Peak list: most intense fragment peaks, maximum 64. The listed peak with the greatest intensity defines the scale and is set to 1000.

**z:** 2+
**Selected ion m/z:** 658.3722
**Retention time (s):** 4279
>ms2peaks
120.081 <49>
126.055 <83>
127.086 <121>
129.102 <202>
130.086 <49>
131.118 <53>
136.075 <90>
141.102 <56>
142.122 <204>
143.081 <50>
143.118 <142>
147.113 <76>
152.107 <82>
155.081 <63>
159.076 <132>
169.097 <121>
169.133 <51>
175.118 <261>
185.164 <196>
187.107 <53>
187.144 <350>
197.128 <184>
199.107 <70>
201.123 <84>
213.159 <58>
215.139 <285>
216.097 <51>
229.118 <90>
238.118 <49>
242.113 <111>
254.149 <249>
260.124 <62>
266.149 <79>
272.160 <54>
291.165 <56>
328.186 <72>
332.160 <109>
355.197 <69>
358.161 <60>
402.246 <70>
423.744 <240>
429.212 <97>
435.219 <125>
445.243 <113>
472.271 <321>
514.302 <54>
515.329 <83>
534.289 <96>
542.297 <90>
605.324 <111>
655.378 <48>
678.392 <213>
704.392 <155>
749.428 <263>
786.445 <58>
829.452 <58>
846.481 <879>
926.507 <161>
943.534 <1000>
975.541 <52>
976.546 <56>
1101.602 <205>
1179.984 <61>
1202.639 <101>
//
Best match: LTGTPPAYLINR [99%]
Modified residues: none
Formula: C60H98N16O17
Monoisotopic mass: 1314.7296 Da
Precursor error: +0.2 ppm
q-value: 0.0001
Source protein: Isoform CSBP1 of Mitogen-activated protein kinase 14 (MAPK14, Q16539-2)
Residues: 238-249
Measured neutral mass: 1314.730 Da
Order taken from the database: I10-N11
Annotated peaks:
136.075 → imm(Y)
141.102 → PA-CO internal
159.076 → TG internal
169.097 → PA internal
175.118 → y1
187.144 → a2
197.128 → b2-H2O
199.107 → TP internal
215.139 → b2
242.113 → TGT-H2O internal
254.149 → b3-H2O
260.124 → TGT internal
266.149 → PPA internal
272.160 → b3
332.160 → PAY internal
355.197 → b4-H2O
402.246 → y3
423.744 → y7^2
429.212 → PPAY internal
445.243 → PAYL internal
472.271 → y8^2
515.329 → y4
542.297 → y10-H2O^2
655.378 → PPAYLI internal
678.392 → y5
749.428 → y6
829.452 → y7-NH3
846.481 → y7
926.507 → y8-NH3
943.534 → y8
1101.602 → y10
1202.639 → y11

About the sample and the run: The origin of the sample is Homo sapiens. The sample: strain: OCI-AML5; material: cells. The enzyme used for digestion was trypsin. Data were collected with HCD fragmentation on Q Exactive HF.